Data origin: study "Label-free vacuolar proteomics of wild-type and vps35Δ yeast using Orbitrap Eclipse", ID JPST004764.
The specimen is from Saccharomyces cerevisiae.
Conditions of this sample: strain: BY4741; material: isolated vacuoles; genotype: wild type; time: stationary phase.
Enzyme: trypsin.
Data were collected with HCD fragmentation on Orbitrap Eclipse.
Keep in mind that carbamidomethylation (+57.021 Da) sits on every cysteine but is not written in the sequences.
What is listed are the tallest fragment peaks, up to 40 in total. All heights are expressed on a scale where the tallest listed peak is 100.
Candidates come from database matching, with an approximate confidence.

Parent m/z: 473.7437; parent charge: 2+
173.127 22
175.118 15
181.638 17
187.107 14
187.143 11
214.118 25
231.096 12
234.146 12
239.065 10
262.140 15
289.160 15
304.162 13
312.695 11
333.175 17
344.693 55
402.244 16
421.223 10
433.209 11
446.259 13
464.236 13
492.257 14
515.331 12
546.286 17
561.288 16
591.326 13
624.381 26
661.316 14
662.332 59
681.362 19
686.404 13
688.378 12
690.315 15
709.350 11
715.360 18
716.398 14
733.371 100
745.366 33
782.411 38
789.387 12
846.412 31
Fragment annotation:
262.14,y2
333.18,y3
446.26,y4
561.29,y5
662.33,y6
733.37,y7
214.12,b3
715.36,y7-H2O
Proposed peptides:
#1 GGVATDIADK - secure
Formula: C39H67N11O16 | Mass error: -4.1 ppm | Explained intensity: 32% | Cleavages seen: 6 of 9 | Source protein: NADPH-dependent 1-acyldihydroxyacetone phosphate reductase (AYR1, P40471) | Residues: 188-197 | Species: Saccharomyces cerevisiae | Order not shown by the fragments: G1-V3, D9-K10